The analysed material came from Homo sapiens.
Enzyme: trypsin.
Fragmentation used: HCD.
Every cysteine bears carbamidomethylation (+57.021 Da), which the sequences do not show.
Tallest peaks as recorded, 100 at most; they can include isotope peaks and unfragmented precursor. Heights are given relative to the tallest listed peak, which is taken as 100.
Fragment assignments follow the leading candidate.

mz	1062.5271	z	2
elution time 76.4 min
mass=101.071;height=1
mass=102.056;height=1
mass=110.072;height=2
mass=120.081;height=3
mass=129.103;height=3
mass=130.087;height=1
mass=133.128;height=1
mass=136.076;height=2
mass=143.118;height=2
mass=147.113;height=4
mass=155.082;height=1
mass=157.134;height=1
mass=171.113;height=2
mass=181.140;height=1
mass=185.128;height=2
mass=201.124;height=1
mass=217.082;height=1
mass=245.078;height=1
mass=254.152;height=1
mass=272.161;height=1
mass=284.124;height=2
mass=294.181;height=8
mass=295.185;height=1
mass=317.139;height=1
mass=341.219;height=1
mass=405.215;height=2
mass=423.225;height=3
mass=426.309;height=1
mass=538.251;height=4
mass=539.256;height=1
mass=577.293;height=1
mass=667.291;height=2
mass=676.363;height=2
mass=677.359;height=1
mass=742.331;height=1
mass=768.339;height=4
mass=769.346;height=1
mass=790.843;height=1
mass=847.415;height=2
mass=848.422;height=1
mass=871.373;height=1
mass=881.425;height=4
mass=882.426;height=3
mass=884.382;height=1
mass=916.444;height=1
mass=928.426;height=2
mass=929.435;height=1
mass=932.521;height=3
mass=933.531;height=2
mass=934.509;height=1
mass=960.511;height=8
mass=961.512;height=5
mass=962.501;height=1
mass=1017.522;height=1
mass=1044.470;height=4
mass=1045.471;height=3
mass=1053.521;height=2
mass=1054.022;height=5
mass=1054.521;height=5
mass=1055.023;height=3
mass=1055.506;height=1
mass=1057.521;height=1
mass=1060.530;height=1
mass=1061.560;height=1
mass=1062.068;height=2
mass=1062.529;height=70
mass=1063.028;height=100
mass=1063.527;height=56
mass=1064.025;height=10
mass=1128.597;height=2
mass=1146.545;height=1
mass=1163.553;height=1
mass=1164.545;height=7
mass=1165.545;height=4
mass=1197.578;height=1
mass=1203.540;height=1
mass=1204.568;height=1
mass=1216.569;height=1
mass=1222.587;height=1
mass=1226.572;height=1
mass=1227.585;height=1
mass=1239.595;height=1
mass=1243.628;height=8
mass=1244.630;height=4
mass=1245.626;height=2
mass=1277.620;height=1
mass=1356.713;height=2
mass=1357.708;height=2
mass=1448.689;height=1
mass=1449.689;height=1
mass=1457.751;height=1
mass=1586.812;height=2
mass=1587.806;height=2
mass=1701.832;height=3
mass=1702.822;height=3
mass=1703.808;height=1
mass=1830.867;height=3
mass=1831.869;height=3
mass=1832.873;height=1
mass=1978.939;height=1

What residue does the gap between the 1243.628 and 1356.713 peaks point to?
The spacing of 113.085 matches leucine or isoleucine (L/I), whose residue mass is 113.084.

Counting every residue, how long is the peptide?
18 residues in total.

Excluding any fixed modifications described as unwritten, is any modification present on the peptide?
The answer is no.

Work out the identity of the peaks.
147.113 → y1
294.181 → y2
423.225 → y3
538.251 → y4
667.291 → y5
768.339 → y6
881.425 → y7
1164.545 → y10
1277.620 → y11
1448.689 → y13
317.139 → b2
577.293 → b4
676.363 → b5
847.415 → b7
960.511 → b8
1128.597 → b10
1243.628 → b11
1356.713 → b12
1457.751 → b13
1586.812 → b14
1701.832 → b15
1830.867 → b16
129.103 → y1-18
130.087 → y1-17
405.215 → y3-18
1146.545 → y10-18
932.521 → a8
1053.521 → prec-18^2+
1054.022 → prec-17^2+
1062.529 → prec^2+
217.082 → ED-28 internal
245.078 → ED internal
284.124 → PAD internal
102.056 → imm E
120.081 → imm F
295.185 → y2 13C
539.256 → y4 13C
769.346 → y6 13C
848.422 → b7 13C
882.426 → y7 13C
933.531 → a8 13C
961.512 → b8 13C
1054.521 → prec-17^2+ 13C
1055.023 → prec-17^2+ 13C2
1063.028 → prec^2+ 13C
1063.527 → prec^2+ 13C2
1064.025 → prec^2+ 13C3
1165.545 → y10 13C
1244.630 → b11 13C
1245.626 → b11 13C2
1357.708 → b12 13C
1449.689 → y13 13C
1587.806 → b14 13C
1702.822 → b15 13C
1831.869 → b16 13C
1832.873 → b16 13C2

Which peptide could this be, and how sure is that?
CRLFVGNLPADITEDEFK (99%)